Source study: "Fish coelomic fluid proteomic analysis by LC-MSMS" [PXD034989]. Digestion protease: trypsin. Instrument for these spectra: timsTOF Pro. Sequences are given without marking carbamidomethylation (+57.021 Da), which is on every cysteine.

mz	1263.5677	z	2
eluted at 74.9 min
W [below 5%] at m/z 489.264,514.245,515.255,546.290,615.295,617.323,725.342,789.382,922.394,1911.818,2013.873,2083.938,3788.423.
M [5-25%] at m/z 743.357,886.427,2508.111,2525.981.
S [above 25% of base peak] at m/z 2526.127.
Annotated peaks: 489.26 y4, 546.29 y5 +G, 617.32 y6 +A, 789.38 y8 +GD, 886.43 y9 +P, 1911.82 y17, 2083.94 y19 +AT, 514.25 b5, 615.30 b6 +T, 743.36 b7 +Q, 725.34 b7-H2O, 2526.13 p
ID: VDIDATQPFDYM[+15.9949]DLPGDAGVDQK [highly likely]
Mods: oxidation on M12; Calculated mass: 2525.1268 Da; Mass error: -2.4 ppm; Precursor neutral mass: 2525.121 Da